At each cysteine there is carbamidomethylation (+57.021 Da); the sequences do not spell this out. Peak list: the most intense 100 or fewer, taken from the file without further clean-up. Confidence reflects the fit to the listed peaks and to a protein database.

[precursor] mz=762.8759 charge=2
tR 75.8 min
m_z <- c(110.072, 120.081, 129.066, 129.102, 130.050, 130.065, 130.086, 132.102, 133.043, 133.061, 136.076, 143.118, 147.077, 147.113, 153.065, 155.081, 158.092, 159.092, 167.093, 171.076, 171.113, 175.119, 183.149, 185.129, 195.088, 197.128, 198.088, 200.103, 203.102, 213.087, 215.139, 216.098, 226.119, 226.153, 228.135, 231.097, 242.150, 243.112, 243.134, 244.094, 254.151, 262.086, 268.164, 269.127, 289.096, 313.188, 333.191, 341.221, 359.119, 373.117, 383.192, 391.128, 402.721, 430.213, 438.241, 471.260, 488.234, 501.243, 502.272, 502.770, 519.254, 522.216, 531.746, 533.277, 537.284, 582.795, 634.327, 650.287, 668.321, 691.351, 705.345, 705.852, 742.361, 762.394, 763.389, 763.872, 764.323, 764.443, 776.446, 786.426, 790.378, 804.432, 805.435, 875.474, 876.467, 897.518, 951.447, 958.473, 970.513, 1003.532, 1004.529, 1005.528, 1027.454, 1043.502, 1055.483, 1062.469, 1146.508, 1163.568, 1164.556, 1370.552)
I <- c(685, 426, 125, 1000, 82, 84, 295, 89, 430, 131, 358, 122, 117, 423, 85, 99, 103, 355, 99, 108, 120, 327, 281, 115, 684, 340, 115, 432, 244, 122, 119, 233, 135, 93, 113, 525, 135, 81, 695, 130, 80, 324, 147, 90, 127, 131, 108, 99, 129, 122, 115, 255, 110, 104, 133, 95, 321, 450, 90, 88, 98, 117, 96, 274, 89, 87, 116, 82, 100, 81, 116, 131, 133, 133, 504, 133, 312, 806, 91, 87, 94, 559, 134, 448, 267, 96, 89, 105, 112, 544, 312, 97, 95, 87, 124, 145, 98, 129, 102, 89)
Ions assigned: 110.072 Imm-H; 132.102 y1; 133.043 Imm-C(cam); 167.093 a2; 195.088 b2; 242.150 LGA internal; 243.134 y2-H2O; 268.164 PLG internal; 313.188 LAQ internal; 373.117 CTE-H2O internal; 391.128 CTE internal; 402.721 b9 2+; 438.241 b10 2+; 502.272 b11 2+; 502.770 b11 2+ isotope; 522.216 y4; 533.277 b6; 634.327 b7; 650.287 y5; 691.351 b8; 776.446 a9; 786.426 b9-H2O; 804.432 b9; 805.435 b9 isotope; 875.474 b10; 1003.532 b11; 1004.529 b11 isotope; 1005.528 b11 2nd isotope; 1163.568 b12
Sequence: GHPLGATGLAQCTEL
Match probability: 0.99
PTMs: only the fixed ones; Formula: C64H105N19O22S; Monoisotopic mass: 1523.7402 Da; Matched intensity: 34%; Cleavages seen: 9 of 14; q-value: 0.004; Protein: Sterol carrier protein 2 (NEMVEDRAFT_v1g207642, A7S6P2); Protein positions: 346-360; Taxon: Nematostella vectensis; Precursor neutral mass: 1523.737 Da; Cleavage: one end was not made by the enzyme; Stretches of unproven order: G1-H2, P3-A6, T13-E14

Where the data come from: The biological source of the sample is Nematostella vectensis. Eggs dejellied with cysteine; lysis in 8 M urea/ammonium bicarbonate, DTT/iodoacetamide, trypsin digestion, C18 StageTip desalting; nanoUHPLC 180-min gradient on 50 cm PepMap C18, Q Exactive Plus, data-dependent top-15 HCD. Cleaved with trypsin. The method of fragmentation was HCD.